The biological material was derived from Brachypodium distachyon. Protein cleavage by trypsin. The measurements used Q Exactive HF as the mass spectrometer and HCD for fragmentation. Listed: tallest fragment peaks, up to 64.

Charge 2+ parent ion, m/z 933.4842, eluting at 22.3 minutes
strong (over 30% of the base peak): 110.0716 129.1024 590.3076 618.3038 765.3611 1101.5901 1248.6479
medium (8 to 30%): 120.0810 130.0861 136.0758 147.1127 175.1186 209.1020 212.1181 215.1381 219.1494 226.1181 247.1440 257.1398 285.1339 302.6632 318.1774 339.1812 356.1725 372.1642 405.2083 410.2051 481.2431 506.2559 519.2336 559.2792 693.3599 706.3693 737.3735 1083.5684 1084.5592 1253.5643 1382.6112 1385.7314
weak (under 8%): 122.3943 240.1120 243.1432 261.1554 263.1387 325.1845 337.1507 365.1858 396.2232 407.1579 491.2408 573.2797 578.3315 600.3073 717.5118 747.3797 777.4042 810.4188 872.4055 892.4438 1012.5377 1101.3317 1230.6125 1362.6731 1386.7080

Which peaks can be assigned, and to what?
1101.5901 is y11+, 765.3611 is b6+, 618.3038 is b5+, 1248.6479 is y12+, 590.3076 is a5+, 110.0716 is immonium H, 129.1024 is y1-H2O+, 285.1339 is int. HF, 247.1440 is b2+, 506.2559 is y5+, 410.2051 is b3+, 136.0758 is immonium Y, 219.1494 is a2+, 737.3735 is a6+, 120.0810 is immonium F, 405.2083 is y4+, 372.1642 is int. YAH, 257.1398 is int. HF-CO, 1385.7314 is y13+, 356.1725 is int. AHF, 318.1774 is y3+, 209.1020 is int. AH, 481.2431 is b4+, 519.2336 is int. YAHF, 1084.5592 is y11-NH3+, 147.1127 is y1+, 706.3693 is y7+, 693.3599 is y13++, 130.0861 is y1-NH3+, 1083.5684 is y11-H2O+, 215.1381 is int. IT, 261.1554 is y2+, 777.4042 is y8+, 243.1432 is y2-H2O+, 263.1387 is int. VY, 325.1845 is int. PIN, 396.2232 is int. PINA, 810.4188 is y15++

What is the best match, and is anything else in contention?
{"FVYAHFPINASITSGNK": 0.99}

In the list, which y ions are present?
y1, y2, y3, y4, y5, y7, y8, y11, y12, y13 and y15.

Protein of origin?
Large ribosomal subunit protein uL6 alpha-beta domain-containing protein (LOC100834080, I1GSH4), residues 93 to 109 (shared; other genes: 1).

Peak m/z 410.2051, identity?
m/z 410.2051, ion b3+, the first 3 residues (FVY), charge 1+.